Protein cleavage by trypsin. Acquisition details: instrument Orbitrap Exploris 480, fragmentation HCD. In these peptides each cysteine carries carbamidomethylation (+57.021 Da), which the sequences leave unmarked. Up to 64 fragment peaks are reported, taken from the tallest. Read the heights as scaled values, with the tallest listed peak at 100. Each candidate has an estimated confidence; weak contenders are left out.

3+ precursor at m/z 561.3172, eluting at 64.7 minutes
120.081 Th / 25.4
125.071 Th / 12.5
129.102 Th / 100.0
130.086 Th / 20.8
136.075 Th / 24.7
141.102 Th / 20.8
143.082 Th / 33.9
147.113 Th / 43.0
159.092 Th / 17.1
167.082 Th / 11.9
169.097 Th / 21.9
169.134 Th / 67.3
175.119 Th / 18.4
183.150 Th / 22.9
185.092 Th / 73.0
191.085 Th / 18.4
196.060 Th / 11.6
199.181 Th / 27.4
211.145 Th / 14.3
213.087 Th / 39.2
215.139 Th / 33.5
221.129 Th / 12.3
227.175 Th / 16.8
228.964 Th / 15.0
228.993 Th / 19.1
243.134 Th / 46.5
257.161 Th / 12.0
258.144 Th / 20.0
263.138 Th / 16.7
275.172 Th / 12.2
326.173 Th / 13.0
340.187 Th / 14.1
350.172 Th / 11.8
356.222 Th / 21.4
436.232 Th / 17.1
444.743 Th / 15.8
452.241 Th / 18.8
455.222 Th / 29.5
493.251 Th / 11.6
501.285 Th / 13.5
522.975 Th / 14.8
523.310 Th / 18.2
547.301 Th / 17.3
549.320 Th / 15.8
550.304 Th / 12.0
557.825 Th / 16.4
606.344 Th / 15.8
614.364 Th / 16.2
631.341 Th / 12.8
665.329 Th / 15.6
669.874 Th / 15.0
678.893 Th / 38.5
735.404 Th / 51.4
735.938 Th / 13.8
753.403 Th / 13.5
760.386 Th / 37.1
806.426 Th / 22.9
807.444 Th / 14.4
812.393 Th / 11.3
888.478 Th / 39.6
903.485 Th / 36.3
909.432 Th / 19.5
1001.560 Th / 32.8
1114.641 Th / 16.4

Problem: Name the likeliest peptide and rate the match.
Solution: DPLEILLKEENLQK
Posterior probability: 99%
Other possibilities: nothing close

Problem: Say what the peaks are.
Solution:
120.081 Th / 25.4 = unassigned
125.071 Th / 12.5 = unassigned
129.102 Th / 100.0 = y1-H2O
130.086 Th / 20.8 = y1-NH3
136.075 Th / 24.7 = unassigned
141.102 Th / 20.8 = unassigned
143.082 Th / 33.9 = unassigned
147.113 Th / 43.0 = y1
159.092 Th / 17.1 = unassigned
167.082 Th / 11.9 = unassigned
169.097 Th / 21.9 = unassigned
169.134 Th / 67.3 = unassigned
175.119 Th / 18.4 = unassigned
183.150 Th / 22.9 = unassigned
185.092 Th / 73.0 = a2
191.085 Th / 18.4 = unassigned
196.060 Th / 11.6 = unassigned
199.181 Th / 27.4 = unassigned
211.145 Th / 14.3 = unassigned
213.087 Th / 39.2 = b2
215.139 Th / 33.5 = unassigned
221.129 Th / 12.3 = unassigned
227.175 Th / 16.8 = unassigned
228.964 Th / 15.0 = unassigned
228.993 Th / 19.1 = unassigned
243.134 Th / 46.5 = unassigned
257.161 Th / 12.0 = y2-H2O
258.144 Th / 20.0 = y2-NH3
263.138 Th / 16.7 = unassigned
275.172 Th / 12.2 = y2
326.173 Th / 13.0 = b3
340.187 Th / 14.1 = int(PLE)
350.172 Th / 11.8 = unassigned
356.222 Th / 21.4 = unassigned
436.232 Th / 17.1 = y7-NH3++
444.743 Th / 15.8 = y7++
452.241 Th / 18.8 = unassigned
455.222 Th / 29.5 = unassigned
493.251 Th / 11.6 = unassigned
501.285 Th / 13.5 = y8++
522.975 Th / 14.8 = y13+++
523.310 Th / 18.2 = y13+++ iso1
547.301 Th / 17.3 = unassigned
549.320 Th / 15.8 = y9-NH3++
550.304 Th / 12.0 = unassigned
557.825 Th / 16.4 = y9++
606.344 Th / 15.8 = unassigned
614.364 Th / 16.2 = y10++
631.341 Th / 12.8 = y5
665.329 Th / 15.6 = unassigned
669.874 Th / 15.0 = unassigned
678.893 Th / 38.5 = y11++
735.404 Th / 51.4 = unassigned
735.938 Th / 13.8 = unassigned
753.403 Th / 13.5 = unassigned
760.386 Th / 37.1 = y6
806.426 Th / 22.9 = unassigned
807.444 Th / 14.4 = unassigned
812.393 Th / 11.3 = unassigned
888.478 Th / 39.6 = y7
903.485 Th / 36.3 = unassigned
909.432 Th / 19.5 = unassigned
1001.560 Th / 32.8 = y8
1114.641 Th / 16.4 = y9